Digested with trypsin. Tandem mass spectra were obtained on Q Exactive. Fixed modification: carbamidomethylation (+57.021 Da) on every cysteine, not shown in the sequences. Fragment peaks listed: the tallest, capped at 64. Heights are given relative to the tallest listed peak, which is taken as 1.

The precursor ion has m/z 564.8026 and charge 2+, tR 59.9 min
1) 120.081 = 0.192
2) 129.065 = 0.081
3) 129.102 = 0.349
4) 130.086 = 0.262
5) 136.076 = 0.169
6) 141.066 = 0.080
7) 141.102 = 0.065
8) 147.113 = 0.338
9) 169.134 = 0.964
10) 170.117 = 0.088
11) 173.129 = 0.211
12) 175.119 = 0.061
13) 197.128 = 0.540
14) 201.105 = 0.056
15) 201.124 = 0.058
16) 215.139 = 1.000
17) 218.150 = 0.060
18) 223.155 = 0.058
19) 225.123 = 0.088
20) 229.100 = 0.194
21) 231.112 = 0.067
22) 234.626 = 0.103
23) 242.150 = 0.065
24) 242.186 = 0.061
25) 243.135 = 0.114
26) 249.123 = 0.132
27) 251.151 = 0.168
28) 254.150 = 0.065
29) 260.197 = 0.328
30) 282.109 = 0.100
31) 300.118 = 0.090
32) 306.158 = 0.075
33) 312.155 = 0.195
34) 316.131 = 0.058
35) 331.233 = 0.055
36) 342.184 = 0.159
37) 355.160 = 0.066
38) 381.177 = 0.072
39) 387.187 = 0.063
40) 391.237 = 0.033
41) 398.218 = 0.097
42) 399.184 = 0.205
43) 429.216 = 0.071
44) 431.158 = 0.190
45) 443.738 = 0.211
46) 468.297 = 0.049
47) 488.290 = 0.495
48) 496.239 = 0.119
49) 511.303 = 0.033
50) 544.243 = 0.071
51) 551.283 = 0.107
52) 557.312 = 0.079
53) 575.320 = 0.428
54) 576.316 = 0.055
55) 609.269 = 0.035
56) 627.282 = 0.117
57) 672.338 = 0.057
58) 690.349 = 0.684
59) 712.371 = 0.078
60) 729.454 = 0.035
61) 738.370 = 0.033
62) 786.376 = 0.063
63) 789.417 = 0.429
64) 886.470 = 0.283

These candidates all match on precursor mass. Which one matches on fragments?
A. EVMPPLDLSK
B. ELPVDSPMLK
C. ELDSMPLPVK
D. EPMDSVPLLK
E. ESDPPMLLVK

Choice B, ELPVDSPMLK. Compare the matched b and y ions: 1 for A, 11 for B, 5 for C, 2 for D and 1 for E.

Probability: 99%
Ions assigned:
* 147.113 = y1
* 260.197 = y2
* 391.237 = y3
* 488.290 = y4
* 575.320 = y5
* 690.349 = y6
* 789.417 = y7
* 886.470 = y8
* 443.738 = y8²⁺
* 243.135 = b2
* 738.370 = b7
* 129.102 = y1-H2O
* 130.086 = y1-NH3
* 242.186 = y2-H2O
* 557.312 = y5-H2O
* 672.338 = y6-H2O
* 225.123 = b2-H2O
* 215.139 = a2
* 169.134 = PV-CO internal
* 197.128 = PV internal
* 201.105 = PM-CO internal
* 229.100 = PM internal
* 282.109 = DSP-H2O internal
* 300.118 = DSP internal
* 312.155 = PVD internal
* 316.131 = SPM internal
* 342.184 = PML internal
* 399.184 = PVDS internal
* 429.216 = SPML internal
* 431.158 = DSPM internal
* 496.239 = PVDSP internal
* 627.282 = PVDSPM internal